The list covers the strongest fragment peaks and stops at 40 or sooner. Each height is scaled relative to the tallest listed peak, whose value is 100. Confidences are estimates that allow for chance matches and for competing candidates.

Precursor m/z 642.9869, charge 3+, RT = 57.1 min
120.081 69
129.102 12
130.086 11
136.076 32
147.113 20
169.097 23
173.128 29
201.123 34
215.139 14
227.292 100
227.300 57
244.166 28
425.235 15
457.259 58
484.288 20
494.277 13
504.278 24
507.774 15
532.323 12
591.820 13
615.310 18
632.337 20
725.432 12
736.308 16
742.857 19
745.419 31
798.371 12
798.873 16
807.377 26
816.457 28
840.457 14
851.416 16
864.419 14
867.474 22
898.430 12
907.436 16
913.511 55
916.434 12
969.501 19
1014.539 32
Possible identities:
1. ISIEM[+15.9949]N[-17.0265]GTLEDQLSHLK [medium, 70%]
2. another sequence or form [very low, 30%]
Neutral mass: 1925.939 Da
Peak identities:
120.081 69 ?
129.102 12 y1-H2O
130.086 11 y1-NH3
136.076 32 ?
147.113 20 y1
169.097 23 ?
173.128 29 a2
201.123 34 b2
215.139 14 ?
227.292 100 ?
227.300 57 ?
244.166 28 ?
425.235 15 ?
457.259 58 ?
484.288 20 y4
494.277 13 ?
504.278 24 ?
507.774 15 ?
532.323 12 ?
591.820 13 ?
615.310 18 ?
632.337 20 ?
725.432 12 y6
736.308 16 ?
742.857 19 y13^2+
745.419 31 ?
798.371 12 y14-H2O^2+
798.873 16 y14-H2O^2+ iso1
807.377 26 y14^2+
816.457 28 ?
840.457 14 y7
851.416 16 ?
864.419 14 ?
867.474 22 ?
898.430 12 y16-H2O^2+
907.436 16 y16^2+
913.511 55 ?
916.434 12 ?
969.501 19 y8
1014.539 32 ?

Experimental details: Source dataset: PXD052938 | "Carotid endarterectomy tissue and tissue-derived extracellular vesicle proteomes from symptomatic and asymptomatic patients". Sample from Homo sapiens. Peptides were generated by digestion with trypsin. Instrument: Orbitrap Exploris 480 (fragmentation by HCD).